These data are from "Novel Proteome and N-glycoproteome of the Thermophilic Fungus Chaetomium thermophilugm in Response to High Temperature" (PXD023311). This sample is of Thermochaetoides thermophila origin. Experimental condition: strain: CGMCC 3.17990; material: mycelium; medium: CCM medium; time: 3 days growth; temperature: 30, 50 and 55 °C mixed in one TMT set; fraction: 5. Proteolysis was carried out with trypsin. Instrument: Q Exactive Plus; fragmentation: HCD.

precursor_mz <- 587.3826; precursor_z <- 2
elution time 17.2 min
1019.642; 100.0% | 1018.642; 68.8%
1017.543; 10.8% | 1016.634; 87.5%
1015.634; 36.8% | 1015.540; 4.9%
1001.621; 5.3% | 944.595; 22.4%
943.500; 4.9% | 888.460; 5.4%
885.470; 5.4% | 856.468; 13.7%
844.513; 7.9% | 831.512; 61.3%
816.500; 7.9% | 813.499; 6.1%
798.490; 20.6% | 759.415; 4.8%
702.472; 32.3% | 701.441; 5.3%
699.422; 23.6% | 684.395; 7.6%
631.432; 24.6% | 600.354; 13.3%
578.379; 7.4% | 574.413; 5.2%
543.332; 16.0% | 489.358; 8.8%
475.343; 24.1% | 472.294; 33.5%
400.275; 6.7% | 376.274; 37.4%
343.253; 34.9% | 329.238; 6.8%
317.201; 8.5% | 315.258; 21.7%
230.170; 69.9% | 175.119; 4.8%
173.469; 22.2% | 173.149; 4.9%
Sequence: [TMT6plex]-IEAGVVK[TMT6plex] - almost certain, 99%
Modified residues: a TMT 6/10/11-plex tag on the N-terminus and a TMT 6/10/11-plex tag on K7; Formula: C48[13C]8H98N10[15N]2O14; Calculated monoisotopic mass: 1172.7535 Da; Error: -2.4 ppm; Bond coverage: 6 of 6; From protein: Elongation factor 1-alpha (CTHT_0042620, G0SAK6); Precursor neutral mass: 1172.751 Da; Order not fixed by the main ion series: none
Assignments:
1019.642; 100.0% <none> | 1018.642; 68.8% <none>
1017.543; 10.8% <none> | 1016.634; 87.5% <none>
1015.634; 36.8% <none> | 1015.540; 4.9% <none>
1001.621; 5.3% <none> | 944.595; 22.4% <none>
943.500; 4.9% <none> | 888.460; 5.4% <none>
885.470; 5.4% <none> | 856.468; 13.7% <none>
844.513; 7.9% <none> | 831.512; 61.3% <y(6)>
816.500; 7.9% <none> | 813.499; 6.1% <y(6)-H2O>
798.490; 20.6% <b(6)> | 759.415; 4.8% <none>
702.472; 32.3% <y(5)> | 701.441; 5.3% <none>
699.422; 23.6% <b(5)> | 684.395; 7.6% <none>
631.432; 24.6% <y(4)> | 600.354; 13.3% <b(4)>
578.379; 7.4% <precursor-H2O++> | 574.413; 5.2% <y(3)>
543.332; 16.0% <b(3)> | 489.358; 8.8% <none>
475.343; 24.1% <y(2)> | 472.294; 33.5% <b(2)>
400.275; 6.7% <none> | 376.274; 37.4% <y(1)>
343.253; 34.9% <b(1)> | 329.238; 6.8% <none>
317.201; 8.5% <none> | 315.258; 21.7% <a(1)>
230.170; 69.9% <whole tag> | 175.119; 4.8% <none>
173.469; 22.2% <none> | 173.149; 4.9% <none>